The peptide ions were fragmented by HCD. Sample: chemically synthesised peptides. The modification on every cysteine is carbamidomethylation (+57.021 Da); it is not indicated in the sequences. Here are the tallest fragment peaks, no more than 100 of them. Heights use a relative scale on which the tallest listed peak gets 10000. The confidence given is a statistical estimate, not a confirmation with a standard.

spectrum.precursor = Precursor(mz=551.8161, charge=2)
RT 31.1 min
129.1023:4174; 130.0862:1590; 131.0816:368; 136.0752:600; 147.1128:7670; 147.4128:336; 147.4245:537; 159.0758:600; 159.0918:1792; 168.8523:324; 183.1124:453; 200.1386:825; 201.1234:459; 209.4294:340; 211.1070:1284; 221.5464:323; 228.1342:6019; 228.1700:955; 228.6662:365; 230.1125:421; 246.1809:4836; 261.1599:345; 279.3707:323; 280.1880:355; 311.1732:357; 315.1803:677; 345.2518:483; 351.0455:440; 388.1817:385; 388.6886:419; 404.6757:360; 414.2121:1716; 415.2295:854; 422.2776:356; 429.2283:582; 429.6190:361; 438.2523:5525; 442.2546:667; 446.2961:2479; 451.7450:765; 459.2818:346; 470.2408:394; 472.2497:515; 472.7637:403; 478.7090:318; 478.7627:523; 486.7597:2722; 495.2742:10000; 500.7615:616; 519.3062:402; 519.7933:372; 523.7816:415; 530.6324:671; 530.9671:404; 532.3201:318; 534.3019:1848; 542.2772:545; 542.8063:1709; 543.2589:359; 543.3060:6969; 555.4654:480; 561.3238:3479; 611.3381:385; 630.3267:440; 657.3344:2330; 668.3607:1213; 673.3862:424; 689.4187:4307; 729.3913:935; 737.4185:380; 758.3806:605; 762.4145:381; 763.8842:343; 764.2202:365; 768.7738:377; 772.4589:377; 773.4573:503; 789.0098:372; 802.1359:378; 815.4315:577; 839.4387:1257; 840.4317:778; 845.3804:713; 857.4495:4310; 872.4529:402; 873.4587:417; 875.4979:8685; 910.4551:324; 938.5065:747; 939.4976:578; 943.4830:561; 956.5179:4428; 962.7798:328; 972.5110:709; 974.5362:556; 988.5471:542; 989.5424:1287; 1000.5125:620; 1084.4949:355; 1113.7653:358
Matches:
1) LNWKDTVVK: 99%
Mods: none
Molecular formula: C51H83N13O14
Theoretical neutral mass: 1101.6182 Da
Precursor neutral mass: 1101.618 Da
Annotated peaks: y1-H2O = 129.1023; y1-NH3 = 130.0862; y1 = 147.1128; immonium W = 159.0918; internal TV-H2O = 183.1124; a2 = 200.1386; internal TV = 201.1234; b2-NH3 = 211.1070; b2 = 228.1342; y2-H2O = 228.1700; y2 = 246.1809; internal WK = 315.1803; y3 = 345.2518; b3 = 414.2121; b7^2+ = 429.2283; y7^2+ = 438.2523; y4 = 446.2961; b8^2+ = 478.7627; y8-NH3^2+ = 486.7597; y8^2+ = 495.2742; prec-H2O^2+ = 542.8063; prec-NH3^2+ = 543.3060; y5 = 561.3238; b5 = 657.3344; y6 = 689.4187; b6 = 758.3806; b7-H2O = 839.4387; b7-NH3 = 840.4317; b7 = 857.4495; y7 = 875.4979; b8-H2O = 938.5065; b8-NH3 = 939.4976; b8 = 956.5179; y8-NH3 = 972.5110; y8 = 989.5424